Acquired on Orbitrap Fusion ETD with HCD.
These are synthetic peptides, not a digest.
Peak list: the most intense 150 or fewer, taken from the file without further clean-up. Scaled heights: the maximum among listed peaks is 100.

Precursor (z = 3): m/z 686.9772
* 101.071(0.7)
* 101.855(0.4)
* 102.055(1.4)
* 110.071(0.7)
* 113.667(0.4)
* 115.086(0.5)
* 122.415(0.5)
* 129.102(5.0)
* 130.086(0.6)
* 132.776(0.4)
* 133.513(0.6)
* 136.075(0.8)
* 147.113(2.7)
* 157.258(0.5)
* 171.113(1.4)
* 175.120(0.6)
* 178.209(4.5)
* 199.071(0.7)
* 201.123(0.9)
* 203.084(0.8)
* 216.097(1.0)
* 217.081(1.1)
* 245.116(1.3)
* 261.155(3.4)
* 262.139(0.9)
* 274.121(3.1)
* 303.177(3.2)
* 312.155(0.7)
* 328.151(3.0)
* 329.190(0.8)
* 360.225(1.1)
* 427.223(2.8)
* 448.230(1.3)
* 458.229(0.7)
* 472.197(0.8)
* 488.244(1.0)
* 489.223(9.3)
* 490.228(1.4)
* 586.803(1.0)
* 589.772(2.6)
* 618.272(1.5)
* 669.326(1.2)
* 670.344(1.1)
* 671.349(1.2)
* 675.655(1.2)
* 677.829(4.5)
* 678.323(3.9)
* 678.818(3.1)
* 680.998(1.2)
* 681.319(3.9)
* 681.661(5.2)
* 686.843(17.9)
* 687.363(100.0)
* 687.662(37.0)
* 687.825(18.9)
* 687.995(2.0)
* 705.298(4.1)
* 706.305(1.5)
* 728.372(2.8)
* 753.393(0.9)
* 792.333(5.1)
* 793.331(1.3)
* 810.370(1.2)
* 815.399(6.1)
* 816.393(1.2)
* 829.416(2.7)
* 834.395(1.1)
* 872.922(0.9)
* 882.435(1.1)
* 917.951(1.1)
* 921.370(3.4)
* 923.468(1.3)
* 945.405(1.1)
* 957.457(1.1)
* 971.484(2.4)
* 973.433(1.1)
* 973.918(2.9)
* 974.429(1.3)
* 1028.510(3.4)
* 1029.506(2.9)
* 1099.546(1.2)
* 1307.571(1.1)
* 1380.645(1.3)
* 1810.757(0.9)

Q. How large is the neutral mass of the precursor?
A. 2057.910 Da; that is (m/z − 1.00728) times 3.

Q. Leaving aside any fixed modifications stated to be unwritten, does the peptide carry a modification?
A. Yes, the peptide carries carbamidomethylation on C18.

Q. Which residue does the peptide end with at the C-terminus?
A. Arginine (R).

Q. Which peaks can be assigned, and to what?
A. y1 +R 175.120, y4 +PGC(cam) 489.223, y4++ 245.116, y5 +E 618.272, y6 +S 705.298, y7 +S 792.333, y8 +E 921.370, y18++ 973.433, b2 +LG 171.113, b8 810.370, b9 +L 923.468, b13++ 677.829, b16++ +SEP 834.395, y4-NH3 472.197, b13-NH3++ 669.326, parent-H2O+++ 680.998, parent-NH3+++ 681.319, int(LSQE) 458.229, imm(Q) 101.071, imm(E) 102.055, imm(H) 110.071, y4 M+1 490.228, b13++ M+1 678.323, b13++ M+2 678.818, parent-NH3+++ M+1 681.661, y6 M+1 706.305, y7 M+1 793.331

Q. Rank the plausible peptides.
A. {"LGSTQDHALSQESSEPGC(cam)R": 0.99}

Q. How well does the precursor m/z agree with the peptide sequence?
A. +1.2 ppm, based on a calculated m/z of 686.9764.

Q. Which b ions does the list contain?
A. b2, b8, b9, b13 and b16.